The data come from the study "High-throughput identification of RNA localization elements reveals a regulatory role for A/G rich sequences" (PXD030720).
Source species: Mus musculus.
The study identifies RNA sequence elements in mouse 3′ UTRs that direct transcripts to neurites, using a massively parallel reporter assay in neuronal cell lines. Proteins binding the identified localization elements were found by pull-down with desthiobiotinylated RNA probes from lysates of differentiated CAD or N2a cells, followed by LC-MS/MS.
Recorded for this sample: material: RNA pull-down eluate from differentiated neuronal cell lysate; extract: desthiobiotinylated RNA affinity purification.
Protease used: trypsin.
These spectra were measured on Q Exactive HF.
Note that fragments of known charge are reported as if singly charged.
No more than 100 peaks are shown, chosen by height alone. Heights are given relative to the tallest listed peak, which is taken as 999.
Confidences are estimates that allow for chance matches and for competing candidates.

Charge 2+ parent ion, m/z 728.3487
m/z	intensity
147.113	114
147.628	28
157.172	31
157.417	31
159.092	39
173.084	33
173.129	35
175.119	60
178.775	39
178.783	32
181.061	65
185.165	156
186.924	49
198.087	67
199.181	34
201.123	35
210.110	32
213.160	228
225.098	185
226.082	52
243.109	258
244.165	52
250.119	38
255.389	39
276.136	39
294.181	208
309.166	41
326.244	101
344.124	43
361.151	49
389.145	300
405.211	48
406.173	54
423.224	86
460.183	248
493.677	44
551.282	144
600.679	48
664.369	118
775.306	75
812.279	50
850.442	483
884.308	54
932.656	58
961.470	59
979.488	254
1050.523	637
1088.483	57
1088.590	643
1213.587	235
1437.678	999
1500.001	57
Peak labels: 147.11 y1 +K, 294.18 y2 +F, 423.22 y3 +E, 551.28 y4 +Q, 664.37 y5 +L, 850.44 y6 +W, 979.49 y7 +E, 1050.52 y8 +A, 1213.59 y9 +Y, 243.11 b2 +QN, 406.17 b3 +Y, 405.21 y3-H2O, 961.47 y7-H2O, 225.10 b2-H2O, 226.08 b2-NH3, 389.15 b3-NH3, 460.18 b4-NH3, 775.31 b6-NH3, 159.09 imm W
Candidate: QNYAEWLQEFK (0.99)
Modifications: none
Elemental formula: C68H94N16O20
Calculated monoisotopic mass: 1454.6830 Da
Backbone bonds with an ion: 9 of 10
Protein: Ribosome-binding protein 1 (Rrbp1, Q99PL5)
Neutral mass: 1454.683 Da
Termini: one end was not made by the enzyme
Stretches of unproven order: Q1-N2